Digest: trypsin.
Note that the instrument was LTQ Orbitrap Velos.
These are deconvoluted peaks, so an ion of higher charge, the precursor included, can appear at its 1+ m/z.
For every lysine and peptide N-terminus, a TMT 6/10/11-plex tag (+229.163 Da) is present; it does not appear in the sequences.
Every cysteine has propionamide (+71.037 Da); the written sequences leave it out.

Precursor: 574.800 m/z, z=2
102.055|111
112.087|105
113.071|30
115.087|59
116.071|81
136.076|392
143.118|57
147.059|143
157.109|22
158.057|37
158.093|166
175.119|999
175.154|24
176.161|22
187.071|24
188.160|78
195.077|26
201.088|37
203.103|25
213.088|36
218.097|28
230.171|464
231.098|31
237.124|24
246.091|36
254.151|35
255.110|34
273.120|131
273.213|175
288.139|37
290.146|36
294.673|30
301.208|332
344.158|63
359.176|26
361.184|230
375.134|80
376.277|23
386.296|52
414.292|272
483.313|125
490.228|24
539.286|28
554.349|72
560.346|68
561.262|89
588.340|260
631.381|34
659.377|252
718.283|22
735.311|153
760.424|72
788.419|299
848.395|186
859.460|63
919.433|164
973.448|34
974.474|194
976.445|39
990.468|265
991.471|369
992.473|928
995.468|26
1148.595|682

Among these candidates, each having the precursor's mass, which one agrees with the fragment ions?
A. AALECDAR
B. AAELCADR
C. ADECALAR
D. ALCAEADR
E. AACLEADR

D, peptide ALCAEADR. Ion types: b and y; matched: 6 for A, 8 for B, 4 for C, 13 for D and 10 for E.

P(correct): 99%
Peak assignments: y1 (175.119); y2 (290.146); y3 (361.184); y4 (490.228); y5 (561.262); y6 (735.311); y7 (848.395); b1 (301.208); b2 (414.292); b3 (588.340); b4 (659.377); b5 (788.419); b6 (859.460); y1-H2O (157.109); y1-NH3 (158.093); y2-NH3 (273.120); y3-NH3 (344.158); y6-NH3 (718.283); a1 (273.213); a2 (386.296); a3 (560.346); a4 (631.381); a5 (760.424); precursor (1148.595); int(AD) (187.071); int(AE) (201.088); int(CA-CO) (218.097); int(CA) (246.091); int(LC) (288.139); int(LCA) (359.176); int(CAE) (375.134); E immonium (102.055); R-NH3 immonium (112.087); whole tag (230.171)